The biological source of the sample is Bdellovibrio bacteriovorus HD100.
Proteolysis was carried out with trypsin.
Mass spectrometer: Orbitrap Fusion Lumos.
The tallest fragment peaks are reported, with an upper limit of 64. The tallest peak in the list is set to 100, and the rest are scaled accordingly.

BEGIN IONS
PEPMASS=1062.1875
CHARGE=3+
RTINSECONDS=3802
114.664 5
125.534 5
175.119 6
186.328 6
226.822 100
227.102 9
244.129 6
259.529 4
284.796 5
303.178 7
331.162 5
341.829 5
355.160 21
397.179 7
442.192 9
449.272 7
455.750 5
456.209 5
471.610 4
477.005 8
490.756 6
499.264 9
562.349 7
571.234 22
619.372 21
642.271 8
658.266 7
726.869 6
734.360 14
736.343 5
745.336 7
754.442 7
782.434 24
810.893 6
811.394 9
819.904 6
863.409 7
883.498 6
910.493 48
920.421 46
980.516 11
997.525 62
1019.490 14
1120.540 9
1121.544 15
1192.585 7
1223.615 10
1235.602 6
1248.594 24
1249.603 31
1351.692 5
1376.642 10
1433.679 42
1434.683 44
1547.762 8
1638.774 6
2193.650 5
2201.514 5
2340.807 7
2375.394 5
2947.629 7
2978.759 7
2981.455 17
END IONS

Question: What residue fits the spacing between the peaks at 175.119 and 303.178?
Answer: Here the gap is 128.059, a match for glutamine (Q) with its residue mass of 128.059.

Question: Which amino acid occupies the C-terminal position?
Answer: Arginine, symbol R.

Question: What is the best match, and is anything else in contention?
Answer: (tmtpro)-GSLGYQSPEQTDAIGGAGATVGESMNVQR 0.99

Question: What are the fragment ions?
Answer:
175.12: y1
227.10: internal PE
303.18: y2
355.16: internal PEQ
442.19: internal QSPE
449.27: b2
456.21: internal PEQT
499.26: y4-NH3
562.35: b3
571.23: internal PEQTD
619.37: b4
642.27: internal PEQTDA
734.36: y6
754.44: a5
782.43: b5
863.41: y7
910.49: b6
920.42: y8
997.53: b7
1019.49: y9
1120.54: y10
1223.62: b9
1248.59: y12
1249.60: y12 iso1
1351.69: b10
1376.64: y14
1433.68: y15
1434.68: y15 iso1
1638.77: b13

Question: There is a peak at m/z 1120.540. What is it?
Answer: m/z 1120.540 represents y10, namely the last 10 residues (TVGESMNVQR), charge 1+.

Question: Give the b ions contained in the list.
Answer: b2, b3, b4, b5, b6, b7, b9, b10 and b13.

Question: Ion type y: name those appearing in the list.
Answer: y1, y2, y6, y7, y8, y9, y10, y12, y14 and y15.